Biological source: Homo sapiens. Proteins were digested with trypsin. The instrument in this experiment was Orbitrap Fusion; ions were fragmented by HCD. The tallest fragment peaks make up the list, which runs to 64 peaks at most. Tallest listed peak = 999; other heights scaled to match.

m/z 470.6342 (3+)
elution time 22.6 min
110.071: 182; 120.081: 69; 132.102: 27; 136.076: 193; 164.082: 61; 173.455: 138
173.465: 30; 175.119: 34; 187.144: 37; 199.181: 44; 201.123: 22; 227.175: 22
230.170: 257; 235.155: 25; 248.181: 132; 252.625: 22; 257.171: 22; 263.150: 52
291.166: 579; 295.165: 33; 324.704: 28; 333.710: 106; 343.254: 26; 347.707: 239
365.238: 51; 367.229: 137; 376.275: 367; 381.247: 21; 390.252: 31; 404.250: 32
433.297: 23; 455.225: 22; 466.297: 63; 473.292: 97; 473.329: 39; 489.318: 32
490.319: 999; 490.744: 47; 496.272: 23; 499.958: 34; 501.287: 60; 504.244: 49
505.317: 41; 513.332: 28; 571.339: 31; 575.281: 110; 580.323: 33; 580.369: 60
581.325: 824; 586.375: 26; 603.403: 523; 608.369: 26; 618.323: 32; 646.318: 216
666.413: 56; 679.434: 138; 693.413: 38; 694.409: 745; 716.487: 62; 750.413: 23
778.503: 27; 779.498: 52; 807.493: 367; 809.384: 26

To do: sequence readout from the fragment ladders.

The precursor m/z of 470.6342 at charge 3+ translates to a neutral mass of 1408.881 Da.

y series, C-terminal residue first, counted from water plus a proton (19.018):
y1 376.275: +357.257 = K(+229.16)
y2 490.319: +114.044 = N
y3 603.403: +113.084 = L/I
y4 716.487: +113.084 = L/I
Remainder from the last y ion to MH+: 693.40 = a gap (residues unknown)

b series from the N-terminal end, starting value H+ (1.007):
b1 367.229: +366.222 = H with the terminal +229.16
b2 466.297: +99.068 = V
b3 581.325: +115.028 = D
b4 694.409: +113.084 = L/I
b5 807.493: +113.084 = L/I
Final b -> MH+ less water: 584.38 = a gap (residues unknown)

The matching peptide is (tmt)-HVDLLINK(tmt); 1408.881 Da is its calculated mass. The masses do not tell L from I, so that choice is not read from the ladders.

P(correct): 0.99
Fragment matches: H immonium (110.071) | LL-28 internal (199.181) | LL internal (227.175) | whole tag (230.170) | b3^2 (291.166) | b4^2 (347.707) | b1 (367.229) | y1 (376.275) | b5^2 (404.250) | b2 (466.297) | y2-17 (473.292) | y2 (490.319) | y7-18^2 (513.332) | b3 (581.325) | y3-17 (586.375) | y3 (603.403) | a4 (666.413) | b4 (694.409) | y4 (716.487) | a5 (779.498) | b5 (807.493)